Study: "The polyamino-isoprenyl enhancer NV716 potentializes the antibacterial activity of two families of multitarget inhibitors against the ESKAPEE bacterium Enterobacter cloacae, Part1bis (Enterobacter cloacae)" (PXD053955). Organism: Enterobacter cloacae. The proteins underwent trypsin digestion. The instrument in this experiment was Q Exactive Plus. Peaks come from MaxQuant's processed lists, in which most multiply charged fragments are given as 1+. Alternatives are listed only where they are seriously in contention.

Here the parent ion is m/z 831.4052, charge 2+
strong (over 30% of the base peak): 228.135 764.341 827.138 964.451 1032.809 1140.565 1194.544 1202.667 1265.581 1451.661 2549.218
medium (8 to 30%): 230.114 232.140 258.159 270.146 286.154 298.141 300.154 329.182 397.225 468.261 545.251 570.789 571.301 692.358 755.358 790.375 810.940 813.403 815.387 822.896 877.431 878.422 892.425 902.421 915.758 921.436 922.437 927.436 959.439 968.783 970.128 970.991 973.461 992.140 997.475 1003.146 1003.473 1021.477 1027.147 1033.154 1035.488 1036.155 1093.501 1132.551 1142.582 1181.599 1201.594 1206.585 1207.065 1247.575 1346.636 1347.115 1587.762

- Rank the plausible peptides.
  {"PIWATESIGGM[Oxidation]GVDGR": 0.99}

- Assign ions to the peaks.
  internal-IGG at 228.135, y2+ at 232.140, b3+ at 397.225, b4+ at 468.261, y8+ at 764.341, p-NH3++ at 822.896, y9+ at 877.431, y10+ at 964.451, y11+ at 1093.501, y12+ at 1194.544, y13-H2O+ at 1247.575, y13+ at 1265.581, y14+ at 1451.661

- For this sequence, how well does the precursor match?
  A theoretical m/z of 831.4012 puts the error at +4.8 ppm.

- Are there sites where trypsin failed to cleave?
  Missed sites: 0.